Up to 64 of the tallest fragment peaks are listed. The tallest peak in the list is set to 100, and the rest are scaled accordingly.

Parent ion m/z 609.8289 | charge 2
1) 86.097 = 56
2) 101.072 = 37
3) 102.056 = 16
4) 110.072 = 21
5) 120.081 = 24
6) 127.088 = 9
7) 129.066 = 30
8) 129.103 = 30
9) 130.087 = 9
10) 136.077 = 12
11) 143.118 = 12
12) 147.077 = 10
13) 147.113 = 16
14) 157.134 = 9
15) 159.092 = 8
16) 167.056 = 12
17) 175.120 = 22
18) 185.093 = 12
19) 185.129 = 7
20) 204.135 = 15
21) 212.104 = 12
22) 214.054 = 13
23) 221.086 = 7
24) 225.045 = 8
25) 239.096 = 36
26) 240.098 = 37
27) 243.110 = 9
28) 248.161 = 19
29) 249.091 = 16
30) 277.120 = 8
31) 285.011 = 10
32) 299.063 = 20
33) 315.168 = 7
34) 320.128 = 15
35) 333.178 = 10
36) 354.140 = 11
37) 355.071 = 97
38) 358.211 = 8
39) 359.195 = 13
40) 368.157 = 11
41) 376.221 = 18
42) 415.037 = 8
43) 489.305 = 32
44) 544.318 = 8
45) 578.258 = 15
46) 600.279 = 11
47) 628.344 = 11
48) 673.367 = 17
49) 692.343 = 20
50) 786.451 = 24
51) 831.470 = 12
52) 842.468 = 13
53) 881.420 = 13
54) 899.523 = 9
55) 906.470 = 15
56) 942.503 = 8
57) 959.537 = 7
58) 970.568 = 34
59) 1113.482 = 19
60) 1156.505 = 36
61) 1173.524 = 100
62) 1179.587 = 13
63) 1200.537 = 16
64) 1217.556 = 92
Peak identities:
175.120 → y1 +R
544.318 → y4 +QQL
673.367 → y5 +E
786.451 → y6 +L
899.523 → y7 +L
970.568 → y8 +A
249.091 → b2 +TM[Oxidation]
320.128 → b3 +A
185.093 → b2-CH4SO
86.097 → imm(L/I)
101.072 → imm(Q)
102.056 → imm(E)
Rank 1: TM[Oxidation]ALLEQQLR (99%)
PTMs: oxidation on M2
Mass error: -0.5 ppm
Intensity explained: 21%
Bond coverage: 6 of 9
Taxon: Enterobacter cloacae
Neutral mass: 1217.643 Da
Order not fixed by the main ion series: T1-M2, Q7-L9

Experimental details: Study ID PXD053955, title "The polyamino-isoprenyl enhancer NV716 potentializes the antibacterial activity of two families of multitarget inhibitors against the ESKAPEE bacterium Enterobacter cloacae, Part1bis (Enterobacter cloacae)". The sample was taken from Enterobacter cloacae. Protease for the digest: trypsin. Instrument used: Q Exactive Plus. Fragments with a clear isotope pattern were recalculated as singly charged ions.